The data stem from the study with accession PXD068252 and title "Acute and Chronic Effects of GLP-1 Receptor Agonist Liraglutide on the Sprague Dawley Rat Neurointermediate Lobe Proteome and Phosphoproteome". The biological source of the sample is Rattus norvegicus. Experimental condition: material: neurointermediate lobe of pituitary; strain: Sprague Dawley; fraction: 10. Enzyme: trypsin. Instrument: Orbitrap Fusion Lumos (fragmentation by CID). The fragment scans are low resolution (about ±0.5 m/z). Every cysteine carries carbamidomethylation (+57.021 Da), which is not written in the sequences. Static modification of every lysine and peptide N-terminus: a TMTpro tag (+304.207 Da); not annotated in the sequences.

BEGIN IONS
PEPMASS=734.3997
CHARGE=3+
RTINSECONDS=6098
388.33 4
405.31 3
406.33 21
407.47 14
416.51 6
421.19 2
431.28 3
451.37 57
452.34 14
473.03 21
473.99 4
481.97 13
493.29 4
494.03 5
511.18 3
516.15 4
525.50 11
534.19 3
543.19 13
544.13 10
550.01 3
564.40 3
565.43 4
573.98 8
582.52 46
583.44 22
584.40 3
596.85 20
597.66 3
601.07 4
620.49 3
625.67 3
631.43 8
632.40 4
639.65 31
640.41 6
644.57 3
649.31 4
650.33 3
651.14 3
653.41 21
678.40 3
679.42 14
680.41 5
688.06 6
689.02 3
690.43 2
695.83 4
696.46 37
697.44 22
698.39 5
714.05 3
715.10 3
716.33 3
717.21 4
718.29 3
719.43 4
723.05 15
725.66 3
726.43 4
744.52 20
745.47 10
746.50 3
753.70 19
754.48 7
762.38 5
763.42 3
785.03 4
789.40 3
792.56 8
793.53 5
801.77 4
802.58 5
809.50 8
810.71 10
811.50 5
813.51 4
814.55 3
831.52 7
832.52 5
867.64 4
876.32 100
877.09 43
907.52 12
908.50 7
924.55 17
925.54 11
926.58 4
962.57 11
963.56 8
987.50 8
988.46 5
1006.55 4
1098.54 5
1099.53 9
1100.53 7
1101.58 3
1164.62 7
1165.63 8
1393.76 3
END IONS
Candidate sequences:
* TPQISMSDIDLNMK | firm, 99%
Chemical formula: C82[13C]14H163N19[15N]4O30S2
Calculated mass: 2200.1729 Da
Error: +2.0 ppm
Matched intensity: 61%
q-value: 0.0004
Species: Rattus norvegicus
Residues the ladder does not order: P2-Q3
Fragment assignments: 876.32 = b13^2+ | 451.37 = y1 | 582.52 = y2 | 696.46 = y3 | 639.65 = b9^2+ | 583.44 = y2 iso1 | 697.44 = y3 iso1 | 406.33 = b1 | 744.52 = b4 | 753.70 = b11^2+ | 924.55 = y5 | 679.42 = y3-17 | 452.34 = y1 iso1 | 481.97 = b6^2+ | 907.52 = y5-17 | 925.54 = y5 iso1 | 525.50 = b7^2+ | 962.57 = b6 | 810.71 = b12^2+ | 745.47 = b4 iso1 | 573.98 = b8-18^2+ | 631.43 = b3 | 809.50 = y4 | 963.56 = b6 iso1 | 792.56 = y4-17 | 831.52 = b5 | 908.50 = y5-17 iso1 | 1164.62 = b8 | 680.41 = y3-17 iso1 | 832.52 = b5 iso1 | 793.53 = y4-17 iso1 | 813.51 = b5-18 | 565.43 = y2-17 | 632.40 = b3 iso1 | 678.40 = y3-18 | 564.40 = y2-18 | 620.49 = y8^2+